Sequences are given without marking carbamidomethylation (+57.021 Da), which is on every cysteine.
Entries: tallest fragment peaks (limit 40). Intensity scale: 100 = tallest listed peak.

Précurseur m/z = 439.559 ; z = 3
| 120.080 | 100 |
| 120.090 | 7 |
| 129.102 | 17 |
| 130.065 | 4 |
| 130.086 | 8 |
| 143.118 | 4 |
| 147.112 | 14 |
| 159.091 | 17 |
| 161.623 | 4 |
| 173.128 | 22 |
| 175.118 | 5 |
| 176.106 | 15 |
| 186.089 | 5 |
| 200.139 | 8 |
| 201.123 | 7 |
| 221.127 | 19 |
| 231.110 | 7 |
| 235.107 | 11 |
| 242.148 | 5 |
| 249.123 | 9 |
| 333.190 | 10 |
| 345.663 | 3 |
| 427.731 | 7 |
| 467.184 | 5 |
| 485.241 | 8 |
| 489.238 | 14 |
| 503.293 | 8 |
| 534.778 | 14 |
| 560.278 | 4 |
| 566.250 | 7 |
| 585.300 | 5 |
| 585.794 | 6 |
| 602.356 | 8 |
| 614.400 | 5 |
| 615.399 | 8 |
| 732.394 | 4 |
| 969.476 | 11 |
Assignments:
- 120.080: immonium F
- 129.102: y1-H2O
- 130.086: y1-NH3
- 147.112: y1
- 159.091: immonium W
- 173.128: internal TV-CO
- 201.123: internal TV
- 221.127: a2
- 231.110: b2-H2O
- 249.123: b2
- 333.190: y2
- 427.731: y7^2+
- 467.184: internal VDDH
- 485.241: y8^2+
- 503.293: y4
- 534.778: y9^2+
- 585.300: y10^2+
- 585.794: b10^2+
- 602.356: y5
- 969.476: y8
Likeliest peptide: FTVDDHVVAWK 0.99
Modifications: none | Molecular formula: C62H89N15O17 | Calculated mass: 1315.6561 Da | Matched intensity: 73% | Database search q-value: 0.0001

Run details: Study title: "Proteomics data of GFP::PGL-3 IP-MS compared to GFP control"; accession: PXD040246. Organism of origin: Caenorhabditis elegans. Immunoprecipitation-mass spectrometry was used to identify protein components of PGL granules in heat-stressed Caenorhabditis elegans embryos. GFP::PGL-3 was pulled down with GFP-Trap beads from extracts of embryos grown at 26 °C and compared with a GFP-only control pull-down. Recorded for this sample: material: embryos; treatment: heat stress (26 °C); extract: GFP-Trap immunoprecipitation. Protease: trypsin. These are HCD spectra acquired on Orbitrap Exploris 480.